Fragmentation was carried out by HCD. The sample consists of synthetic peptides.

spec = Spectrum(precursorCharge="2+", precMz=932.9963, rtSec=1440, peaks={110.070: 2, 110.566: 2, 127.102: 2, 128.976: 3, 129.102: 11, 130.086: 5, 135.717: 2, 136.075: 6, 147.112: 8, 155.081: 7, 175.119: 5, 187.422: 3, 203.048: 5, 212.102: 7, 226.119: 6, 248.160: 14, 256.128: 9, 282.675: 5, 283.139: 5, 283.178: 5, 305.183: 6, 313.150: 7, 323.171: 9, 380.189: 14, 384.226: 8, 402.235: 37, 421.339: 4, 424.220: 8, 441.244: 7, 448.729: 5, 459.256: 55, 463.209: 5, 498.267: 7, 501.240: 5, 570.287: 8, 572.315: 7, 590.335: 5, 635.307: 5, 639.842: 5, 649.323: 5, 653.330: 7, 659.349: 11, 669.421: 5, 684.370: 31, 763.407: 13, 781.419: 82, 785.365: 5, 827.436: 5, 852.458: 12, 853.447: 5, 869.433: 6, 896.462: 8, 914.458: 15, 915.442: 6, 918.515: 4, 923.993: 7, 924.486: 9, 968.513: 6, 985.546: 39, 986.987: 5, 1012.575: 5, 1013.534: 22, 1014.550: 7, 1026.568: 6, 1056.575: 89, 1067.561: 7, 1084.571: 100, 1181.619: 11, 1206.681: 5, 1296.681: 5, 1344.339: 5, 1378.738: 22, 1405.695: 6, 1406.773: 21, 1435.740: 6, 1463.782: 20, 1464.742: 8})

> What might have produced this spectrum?
RSSLQSPASVAPPQGPGTK, 0.99

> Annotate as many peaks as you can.
129.102,y1-H2O
130.086,y1-NH3
147.112,y1
155.081,int GP
212.102,int GPG
226.119,int PQ
248.160,y2
256.128,int SPA
283.139,int PQG
305.183,y3
313.150,int QSP
323.171,int PPQ
384.226,y4-H2O
402.235,y4
441.244,y5-H2O
448.729,b9-H2O++
459.256,y5
498.267,b10-H2O++
570.287,y6-NH3
572.315,b5
639.842,b13++
659.349,b6
684.370,y7
763.407,y8-H2O
781.419,y8
827.436,b8
852.458,y9
896.462,b9-H2O
914.458,b9
923.993,parent-H2O++
924.486,parent-NH3++
985.546,a10
1013.534,b10
1056.575,a11
1067.561,b11-NH3
1084.571,b11
1181.619,b12
1463.782,b15

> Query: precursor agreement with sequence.
Calculated m/z: 932.9974; error: -1.2 ppm.

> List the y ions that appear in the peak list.
y1, y2, y3, y4, y5, y7, y8 and y9.

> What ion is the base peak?
The peak at m/z 1084.571 comes from b11, that is, the first 11 residues (RSSLQSPASVA), charge 1+.